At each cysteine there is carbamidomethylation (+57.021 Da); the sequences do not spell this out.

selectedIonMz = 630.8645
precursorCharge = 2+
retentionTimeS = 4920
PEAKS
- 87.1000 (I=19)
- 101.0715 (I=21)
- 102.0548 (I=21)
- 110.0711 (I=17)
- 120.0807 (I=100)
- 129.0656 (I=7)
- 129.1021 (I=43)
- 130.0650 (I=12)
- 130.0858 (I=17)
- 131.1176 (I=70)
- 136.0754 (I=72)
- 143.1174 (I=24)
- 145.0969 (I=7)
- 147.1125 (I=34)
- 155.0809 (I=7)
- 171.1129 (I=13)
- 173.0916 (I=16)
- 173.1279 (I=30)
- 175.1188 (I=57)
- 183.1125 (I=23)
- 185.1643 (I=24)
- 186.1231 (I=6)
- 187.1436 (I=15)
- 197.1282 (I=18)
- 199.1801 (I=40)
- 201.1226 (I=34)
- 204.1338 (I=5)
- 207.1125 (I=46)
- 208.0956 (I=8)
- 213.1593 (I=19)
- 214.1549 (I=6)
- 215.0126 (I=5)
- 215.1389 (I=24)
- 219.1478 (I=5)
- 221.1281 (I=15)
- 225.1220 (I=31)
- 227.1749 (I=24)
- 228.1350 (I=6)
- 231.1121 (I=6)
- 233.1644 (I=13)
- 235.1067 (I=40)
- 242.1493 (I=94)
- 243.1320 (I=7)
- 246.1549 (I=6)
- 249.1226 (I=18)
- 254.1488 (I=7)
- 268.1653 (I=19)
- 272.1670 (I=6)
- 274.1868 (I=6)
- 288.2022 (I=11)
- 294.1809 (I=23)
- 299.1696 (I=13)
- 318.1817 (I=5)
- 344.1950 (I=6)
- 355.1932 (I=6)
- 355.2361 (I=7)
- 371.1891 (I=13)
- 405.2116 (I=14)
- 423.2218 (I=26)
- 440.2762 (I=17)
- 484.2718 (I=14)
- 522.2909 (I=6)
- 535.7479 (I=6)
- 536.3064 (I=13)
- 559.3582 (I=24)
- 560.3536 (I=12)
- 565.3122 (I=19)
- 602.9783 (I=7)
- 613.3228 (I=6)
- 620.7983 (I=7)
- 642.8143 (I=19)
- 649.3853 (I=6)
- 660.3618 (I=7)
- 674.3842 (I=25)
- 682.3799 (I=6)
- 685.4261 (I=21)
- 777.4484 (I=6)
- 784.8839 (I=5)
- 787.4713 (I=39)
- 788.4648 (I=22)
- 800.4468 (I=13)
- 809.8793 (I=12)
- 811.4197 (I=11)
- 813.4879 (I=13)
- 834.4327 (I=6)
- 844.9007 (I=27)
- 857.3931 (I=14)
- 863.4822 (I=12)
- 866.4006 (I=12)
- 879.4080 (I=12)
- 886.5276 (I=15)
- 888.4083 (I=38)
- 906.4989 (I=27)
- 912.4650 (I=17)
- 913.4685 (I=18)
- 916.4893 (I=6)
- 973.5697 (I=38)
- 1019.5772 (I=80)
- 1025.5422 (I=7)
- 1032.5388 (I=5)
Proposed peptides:
  LQLEQLIEFK - confident
Mods: none; Chemical formula: C59H97N13O17; Precursor mass error: +1.5 ppm; Bond coverage: 8 of 9; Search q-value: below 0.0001; Precursor neutral mass: 1259.714 Da; Residues whose order the peaks leave open: L1-Q2
Ion assignments:
* 120.0807 = imm(F)
* 242.1493 = b2
* 1019.5772 = y8
* 129.1021 = y1-H2O
* 147.1125 = y1
* 225.1220 = b2-NH3
* 906.4989 = y7
* 423.2218 = y3
* 294.1809 = y2
* 101.0715 = imm(Q)
* 102.0548 = imm(E)
* 565.3122 = y9-H2O^2+
* 130.0858 = y1-NH3
* 484.2718 = b4
* 405.2116 = y3-H2O
* 536.3064 = y4
* 371.1891 = internal QLE
* 355.2361 = b3
* 777.4484 = y6
* 649.3853 = y5
* 214.1549 = a2

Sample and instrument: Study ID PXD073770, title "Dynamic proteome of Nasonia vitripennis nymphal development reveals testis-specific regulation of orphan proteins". Source species: Nasonia vitripennis. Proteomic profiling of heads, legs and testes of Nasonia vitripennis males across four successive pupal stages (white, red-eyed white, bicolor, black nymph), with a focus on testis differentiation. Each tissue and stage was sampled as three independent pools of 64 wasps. The proteins were cleaved with trypsin. The mass spectrometer was Q Exactive HF.